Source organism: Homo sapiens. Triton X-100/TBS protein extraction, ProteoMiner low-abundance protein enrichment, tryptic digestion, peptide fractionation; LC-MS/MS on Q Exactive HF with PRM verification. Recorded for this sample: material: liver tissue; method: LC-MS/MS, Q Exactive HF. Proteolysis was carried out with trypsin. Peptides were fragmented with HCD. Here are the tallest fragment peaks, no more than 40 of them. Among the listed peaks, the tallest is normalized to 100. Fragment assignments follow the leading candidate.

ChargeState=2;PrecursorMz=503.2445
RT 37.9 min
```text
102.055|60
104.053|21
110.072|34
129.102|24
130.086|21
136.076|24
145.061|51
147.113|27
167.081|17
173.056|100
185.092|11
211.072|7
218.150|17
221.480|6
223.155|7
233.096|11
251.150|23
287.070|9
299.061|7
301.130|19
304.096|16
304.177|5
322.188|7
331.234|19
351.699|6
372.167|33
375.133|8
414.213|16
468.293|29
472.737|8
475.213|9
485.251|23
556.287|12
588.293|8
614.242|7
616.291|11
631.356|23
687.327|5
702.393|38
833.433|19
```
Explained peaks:
m/z 102.055: E immonium
m/z 104.053: M immonium
m/z 110.072: H immonium
m/z 129.102: y1-H2O
m/z 130.086: y1-NH3
m/z 136.076: Y immonium
m/z 145.061: a1
m/z 147.113: y1
m/z 173.056: b1
m/z 218.150: y2
m/z 223.155: internal HL-CO
m/z 251.150: internal HL
m/z 301.130: internal YH
m/z 304.096: b2
m/z 322.188: internal HLA
m/z 331.234: y3
m/z 351.699: y6^2+
m/z 372.167: internal AYH
m/z 375.133: b3
m/z 414.213: internal YHL
m/z 468.293: y4
m/z 485.251: internal AYHL
m/z 631.356: y5
m/z 702.393: y6
m/z 833.433: y7
Top hit: (carb)-EMAYHLAK [0.99]
Elemental formula: C44H68N12O13S | Calculated mass: 1004.4750 Da | Precursor mass error: -0.5 ppm | Matched intensity: 83% | Cleavages seen: 7 of 7 | Neutral mass: 1004.474 Da | Residues the ladder does not order: none